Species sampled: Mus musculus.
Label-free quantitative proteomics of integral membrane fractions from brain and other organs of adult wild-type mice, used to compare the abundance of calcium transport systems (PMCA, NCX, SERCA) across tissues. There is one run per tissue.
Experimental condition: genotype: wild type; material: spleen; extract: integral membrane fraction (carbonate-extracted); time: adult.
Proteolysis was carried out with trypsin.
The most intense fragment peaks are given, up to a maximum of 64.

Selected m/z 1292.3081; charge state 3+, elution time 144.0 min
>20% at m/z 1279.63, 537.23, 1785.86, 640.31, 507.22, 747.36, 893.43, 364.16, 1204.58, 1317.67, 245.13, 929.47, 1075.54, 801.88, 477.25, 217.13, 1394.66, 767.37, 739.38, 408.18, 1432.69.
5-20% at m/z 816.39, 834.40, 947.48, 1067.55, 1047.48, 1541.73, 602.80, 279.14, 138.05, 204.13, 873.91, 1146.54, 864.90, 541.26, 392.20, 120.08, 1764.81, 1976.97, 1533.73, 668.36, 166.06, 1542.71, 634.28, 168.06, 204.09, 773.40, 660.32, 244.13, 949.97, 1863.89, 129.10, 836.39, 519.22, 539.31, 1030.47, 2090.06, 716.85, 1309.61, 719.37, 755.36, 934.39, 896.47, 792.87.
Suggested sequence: [Formyl]-HLEEPLSLQELDTSSGVLLPFFDPDTNIVYLC[Carbamidomethyl]GK
Chance of being right: 0.75
Precursor neutral mass: 3873.902 Da
Fragment annotation:
mz,ion
204.13,y2
364.16,y3
477.25,y4
640.31,y5
739.38,y6
1067.55,y9
1279.63,y11
1394.66,y12
1541.73,y13
1785.86,y15
893.43,y15^2
949.97,y16^2
166.06,b1
279.14,b2
408.18,b3
537.23,b4
634.28,b5
747.36,b6
834.40,b7
947.48,b8
1075.54,b9
1204.58,b10
602.80,b10^2
1317.67,b11
1432.69,b12
716.85,b12^2
1533.73,b13
767.37,b13^2
1764.81,b16
1863.89,b17
1976.97,b18
2090.06,b19
129.10,y1-18
836.39,y14-17^2
519.22,b4-18
816.39,b7-18
929.47,b8-18
801.88,b14-18^2
873.91,b16-18^2
719.37,a6
217.13,int PF-28
244.13,int SGV
245.13,int PF
392.20,int PFF
507.22,int PFFD
541.26,int PDTNI
668.36,int PLSLQE
120.08,imm. F